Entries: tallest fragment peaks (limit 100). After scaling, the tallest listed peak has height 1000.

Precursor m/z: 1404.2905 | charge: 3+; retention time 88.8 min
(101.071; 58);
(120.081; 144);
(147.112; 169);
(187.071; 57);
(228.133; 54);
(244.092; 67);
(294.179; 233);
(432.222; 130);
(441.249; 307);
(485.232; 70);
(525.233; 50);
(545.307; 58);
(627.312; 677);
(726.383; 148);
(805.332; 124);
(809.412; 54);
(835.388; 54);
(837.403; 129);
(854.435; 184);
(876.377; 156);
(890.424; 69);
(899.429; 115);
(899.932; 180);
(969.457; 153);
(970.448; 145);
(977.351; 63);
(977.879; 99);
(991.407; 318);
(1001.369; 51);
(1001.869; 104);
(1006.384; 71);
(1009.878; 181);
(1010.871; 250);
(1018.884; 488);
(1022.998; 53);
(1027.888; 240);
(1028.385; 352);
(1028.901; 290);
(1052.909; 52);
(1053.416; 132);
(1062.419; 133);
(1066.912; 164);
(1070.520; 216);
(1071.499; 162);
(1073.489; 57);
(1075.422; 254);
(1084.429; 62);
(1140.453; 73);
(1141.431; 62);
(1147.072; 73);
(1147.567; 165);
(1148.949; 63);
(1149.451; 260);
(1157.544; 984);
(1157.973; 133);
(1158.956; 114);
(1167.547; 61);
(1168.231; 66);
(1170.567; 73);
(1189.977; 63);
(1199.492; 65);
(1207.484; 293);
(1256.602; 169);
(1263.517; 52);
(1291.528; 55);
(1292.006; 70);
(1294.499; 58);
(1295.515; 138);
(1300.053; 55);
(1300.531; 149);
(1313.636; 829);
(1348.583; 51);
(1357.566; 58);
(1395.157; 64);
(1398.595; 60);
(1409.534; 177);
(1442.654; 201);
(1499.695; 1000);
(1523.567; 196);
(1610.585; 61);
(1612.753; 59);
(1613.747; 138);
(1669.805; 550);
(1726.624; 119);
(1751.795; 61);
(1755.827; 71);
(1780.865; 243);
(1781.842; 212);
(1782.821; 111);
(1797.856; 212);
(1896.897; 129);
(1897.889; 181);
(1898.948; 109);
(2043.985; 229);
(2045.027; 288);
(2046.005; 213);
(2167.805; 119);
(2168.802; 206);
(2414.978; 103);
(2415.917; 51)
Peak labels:
* 101.071 = Q immonium
* 120.081 = F immonium
* 147.112 = y1
* 187.071 = int DA
* 228.133 = int VQ
* 244.092 = int DQ
* 294.179 = y2
* 432.222 = int FVQG
* 441.249 = y3
* 485.232 = y8++
* 627.312 = y5
* 726.383 = y6
* 805.332 = b7
* 835.388 = y16++
* 837.403 = y7-NH3
* 854.435 = y7
* 876.377 = b8
* 890.424 = y17-H2O++
* 899.429 = y17++
* 899.932 = y17++ isotope
* 969.457 = y8
* 977.351 = b18++
* 991.407 = b9
* 1018.884 = b19-H2O++
* 1027.888 = b19++
* 1028.385 = b19++ isotope
* 1070.520 = y9
* 1075.422 = b20-H2O++
* 1084.429 = b20++
* 1148.949 = b21-H2O++
* 1149.451 = b21-NH3++
* 1157.544 = y10
* 1157.973 = b21++
* 1207.484 = b11
* 1256.602 = y11
* 1291.528 = b24-NH3++
* 1294.499 = b12
* 1300.053 = b24++
* 1313.636 = y12
* 1398.595 = prec-NH3+++
* 1409.534 = b13
* 1442.654 = y13
* 1499.695 = y14
* 1523.567 = b14
* 1610.585 = b15
* 1612.753 = y15
* 1669.805 = y16
* 1780.865 = y17-NH3
* 1797.856 = y17
* 1896.897 = y18
* 1897.889 = y18 isotope
* 2043.985 = y19
Ranked matches:
#1 DYGPRTDADSESDNSDNNTIFVQGLGEGVSTDQVGEFFK, probability 99%
Formula: C178H264N48O71
Precursor error: -0.6 ppm
Share of listed intensity explained: 68%
Backbone bonds with an ion: 28 of 38
Order taken from the database: D1-D7, S10-E11, D16-N18, G35-E36

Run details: Sample species: Homo sapiens. Experimental condition: extract: whole proteome; method: triplex SILAC (light/medium/heavy), basic reversed-phase fractionation, Q Exactive; silac mix: light lenalidomide 1 uM, medium lenalidomide 10 uM, heavy DMSO; fraction: 06. Digested with trypsin. How were the ions fragmented? By HCD.